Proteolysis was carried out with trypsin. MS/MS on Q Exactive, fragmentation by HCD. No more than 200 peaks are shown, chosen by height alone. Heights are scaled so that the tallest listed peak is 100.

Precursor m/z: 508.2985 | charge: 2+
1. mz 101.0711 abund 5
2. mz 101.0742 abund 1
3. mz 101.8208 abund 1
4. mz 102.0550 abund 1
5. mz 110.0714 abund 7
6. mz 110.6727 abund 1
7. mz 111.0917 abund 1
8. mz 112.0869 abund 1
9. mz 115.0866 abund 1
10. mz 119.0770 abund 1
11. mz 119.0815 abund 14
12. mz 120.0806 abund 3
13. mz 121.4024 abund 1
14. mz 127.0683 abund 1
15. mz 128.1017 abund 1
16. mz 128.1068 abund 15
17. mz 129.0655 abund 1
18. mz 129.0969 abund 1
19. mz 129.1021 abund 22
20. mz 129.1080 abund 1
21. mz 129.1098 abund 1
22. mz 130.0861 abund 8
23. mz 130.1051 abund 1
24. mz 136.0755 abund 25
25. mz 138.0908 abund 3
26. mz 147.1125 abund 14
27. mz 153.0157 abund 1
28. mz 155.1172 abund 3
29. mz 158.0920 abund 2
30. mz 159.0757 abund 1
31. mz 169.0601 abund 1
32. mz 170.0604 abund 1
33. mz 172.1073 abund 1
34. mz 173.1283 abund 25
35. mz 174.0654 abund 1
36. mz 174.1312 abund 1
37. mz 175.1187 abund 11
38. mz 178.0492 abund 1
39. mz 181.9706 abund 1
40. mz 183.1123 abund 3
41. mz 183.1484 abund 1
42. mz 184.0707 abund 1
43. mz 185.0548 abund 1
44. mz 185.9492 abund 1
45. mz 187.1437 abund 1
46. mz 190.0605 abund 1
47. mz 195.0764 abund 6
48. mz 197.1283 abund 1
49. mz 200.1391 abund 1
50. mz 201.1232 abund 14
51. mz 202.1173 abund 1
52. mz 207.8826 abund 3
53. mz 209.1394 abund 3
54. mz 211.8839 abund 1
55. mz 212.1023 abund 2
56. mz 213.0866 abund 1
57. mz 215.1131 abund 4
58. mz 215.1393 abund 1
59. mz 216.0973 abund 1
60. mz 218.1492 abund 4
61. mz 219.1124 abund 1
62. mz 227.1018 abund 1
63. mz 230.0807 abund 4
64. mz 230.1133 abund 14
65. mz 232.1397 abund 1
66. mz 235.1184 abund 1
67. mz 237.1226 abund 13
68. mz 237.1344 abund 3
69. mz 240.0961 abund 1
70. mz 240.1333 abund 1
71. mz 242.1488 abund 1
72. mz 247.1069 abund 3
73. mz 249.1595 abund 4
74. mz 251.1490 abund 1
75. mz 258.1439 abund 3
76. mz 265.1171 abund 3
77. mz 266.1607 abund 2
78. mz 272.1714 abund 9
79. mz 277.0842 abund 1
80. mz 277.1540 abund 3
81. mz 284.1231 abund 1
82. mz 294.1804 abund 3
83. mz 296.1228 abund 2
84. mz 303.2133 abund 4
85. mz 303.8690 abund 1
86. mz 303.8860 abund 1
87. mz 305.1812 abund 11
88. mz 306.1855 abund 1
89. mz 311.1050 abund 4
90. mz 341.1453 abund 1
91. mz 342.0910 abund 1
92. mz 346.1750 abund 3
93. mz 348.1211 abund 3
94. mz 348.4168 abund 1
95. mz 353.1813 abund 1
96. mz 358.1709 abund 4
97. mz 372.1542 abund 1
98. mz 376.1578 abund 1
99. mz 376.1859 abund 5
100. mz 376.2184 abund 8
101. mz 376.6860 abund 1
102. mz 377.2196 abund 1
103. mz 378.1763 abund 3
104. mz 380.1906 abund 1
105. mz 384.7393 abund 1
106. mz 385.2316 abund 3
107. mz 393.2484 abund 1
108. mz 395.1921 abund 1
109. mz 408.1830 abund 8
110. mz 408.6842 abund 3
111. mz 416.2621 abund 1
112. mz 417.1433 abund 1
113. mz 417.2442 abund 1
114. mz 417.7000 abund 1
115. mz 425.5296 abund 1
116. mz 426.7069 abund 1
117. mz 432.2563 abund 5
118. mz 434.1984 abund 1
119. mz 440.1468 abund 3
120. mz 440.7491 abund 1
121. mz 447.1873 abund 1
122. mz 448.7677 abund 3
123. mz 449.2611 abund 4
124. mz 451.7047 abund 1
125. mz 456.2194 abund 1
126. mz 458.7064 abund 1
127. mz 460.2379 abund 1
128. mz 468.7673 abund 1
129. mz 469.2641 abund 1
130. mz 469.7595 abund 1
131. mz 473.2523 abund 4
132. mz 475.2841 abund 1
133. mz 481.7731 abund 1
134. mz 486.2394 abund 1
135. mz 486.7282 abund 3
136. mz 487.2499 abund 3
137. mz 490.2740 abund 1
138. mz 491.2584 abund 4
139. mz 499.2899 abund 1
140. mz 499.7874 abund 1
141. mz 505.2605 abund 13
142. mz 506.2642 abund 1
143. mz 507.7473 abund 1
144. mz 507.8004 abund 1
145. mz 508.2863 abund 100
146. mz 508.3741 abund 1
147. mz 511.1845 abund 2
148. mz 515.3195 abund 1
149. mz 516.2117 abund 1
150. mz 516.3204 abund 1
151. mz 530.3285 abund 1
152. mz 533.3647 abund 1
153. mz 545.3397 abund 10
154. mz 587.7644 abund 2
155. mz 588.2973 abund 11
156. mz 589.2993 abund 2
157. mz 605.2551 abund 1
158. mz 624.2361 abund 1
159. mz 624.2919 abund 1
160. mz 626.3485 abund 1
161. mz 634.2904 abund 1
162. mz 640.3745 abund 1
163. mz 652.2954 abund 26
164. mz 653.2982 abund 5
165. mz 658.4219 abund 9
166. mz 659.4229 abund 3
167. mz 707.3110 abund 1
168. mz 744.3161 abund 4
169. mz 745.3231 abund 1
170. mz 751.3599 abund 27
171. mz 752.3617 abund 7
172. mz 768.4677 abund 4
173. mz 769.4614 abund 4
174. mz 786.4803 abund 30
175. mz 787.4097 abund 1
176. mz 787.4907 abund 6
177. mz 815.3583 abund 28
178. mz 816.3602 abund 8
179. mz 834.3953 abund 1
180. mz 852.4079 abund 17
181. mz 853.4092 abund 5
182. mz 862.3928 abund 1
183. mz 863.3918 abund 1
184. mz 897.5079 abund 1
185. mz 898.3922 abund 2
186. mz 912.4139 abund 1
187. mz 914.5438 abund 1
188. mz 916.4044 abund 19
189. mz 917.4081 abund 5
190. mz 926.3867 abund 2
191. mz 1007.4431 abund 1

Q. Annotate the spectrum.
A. 147.1125 (y1 +K), 303.2133 (y2 +R), 432.2563 (y3 +E), 545.3397 (y4 +L), 658.4219 (y5 +L), 786.4803 (y6 +Q), 914.5438 (y7 +Q), 230.1133 (b2 +TQ), 358.1709 (b3 +Q), 129.1021 (y1-18), 130.0861 (y1-17), 768.4677 (y6-18), 769.4614 (y6-17), 384.7393 (y6-18^2+), 385.2316 (y6-17^2+), 897.5079 (y7-17), 448.7677 (y7-18^2+), 449.2611 (y7-17^2+), 212.1023 (b2-18), 213.0866 (b2-17), 341.1453 (b3-17), 202.1173 (a2), 499.2899 (parent-18^2+), 101.0711 (immonium Q), 102.0550 (immonium E), 112.0869 (immonium R-17), 499.7874 (parent-18^2+ isotope), 659.4229 (y5 isotope), 787.4907 (y6 isotope)

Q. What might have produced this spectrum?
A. TQQLLERK (high, 99%)
Apparently also in the isolation window: VTYM[+15.9949]EASAK (2+, m/z 508.24): 201.1232 (b2), 218.1492 (y2), 305.1812 (y3), 376.2184 (y4), 505.2605 (y5), 652.2954 (y6), 815.3583 (y7), 916.4044 (y8)